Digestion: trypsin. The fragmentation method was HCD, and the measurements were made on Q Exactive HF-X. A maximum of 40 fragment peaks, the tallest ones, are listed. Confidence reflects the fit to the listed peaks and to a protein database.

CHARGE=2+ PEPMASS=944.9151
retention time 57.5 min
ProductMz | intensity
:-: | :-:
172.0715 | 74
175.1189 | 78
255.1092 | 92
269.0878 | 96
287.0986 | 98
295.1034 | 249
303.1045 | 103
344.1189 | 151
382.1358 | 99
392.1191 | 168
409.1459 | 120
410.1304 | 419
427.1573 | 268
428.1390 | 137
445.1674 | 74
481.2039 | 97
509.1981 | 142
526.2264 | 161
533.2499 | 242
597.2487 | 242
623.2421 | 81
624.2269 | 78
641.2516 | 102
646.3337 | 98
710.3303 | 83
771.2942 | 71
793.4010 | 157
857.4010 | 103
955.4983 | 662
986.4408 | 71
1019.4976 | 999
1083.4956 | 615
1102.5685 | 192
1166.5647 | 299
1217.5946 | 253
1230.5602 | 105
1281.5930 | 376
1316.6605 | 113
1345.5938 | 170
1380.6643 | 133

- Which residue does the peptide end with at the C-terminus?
  Residue: arginine (R).

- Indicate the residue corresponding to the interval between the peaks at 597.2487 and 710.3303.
  The residue matching the gap of 113.0816 is leucine or isoleucine (L/I), residue mass 113.0841.

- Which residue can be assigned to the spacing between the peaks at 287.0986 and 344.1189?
  The residue matching the gap of 57.0203 is glycine (G), residue mass 57.0215.

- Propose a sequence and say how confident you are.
  DGNGTVDFPEFLGM[+15.9949]M[+15.9949]AR
Chance of being right: 0.99

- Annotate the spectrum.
  y1 175.1189, b3-18 269.0878, b3 287.0986, b4 344.1189, b5-18 427.1573, b5-17 428.1390, b5 445.1674, b6-18 526.2264, y9-18^2 533.2499, y5 597.2487, b7-18 641.2516, y6-64 646.3337, y6 710.3303, y7-64 793.4010, y7 857.4010, y8 986.4408, y9-64 1019.4976, y9 1083.4956, y10-64 1166.5647, y10 1230.5602, y11-64 1281.5930, y11 1345.5938, y12-64 1380.6643

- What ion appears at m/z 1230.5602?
  It is y10 at m/z 1230.5602: the last 10 residues (FPEFLGMMAR), charge 1+.

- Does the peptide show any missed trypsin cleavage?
  None.

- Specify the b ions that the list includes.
  b3, b4 and b5.

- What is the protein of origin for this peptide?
  Calmodulin-like protein 3 (CALML3, P27482), residues 59 to 75.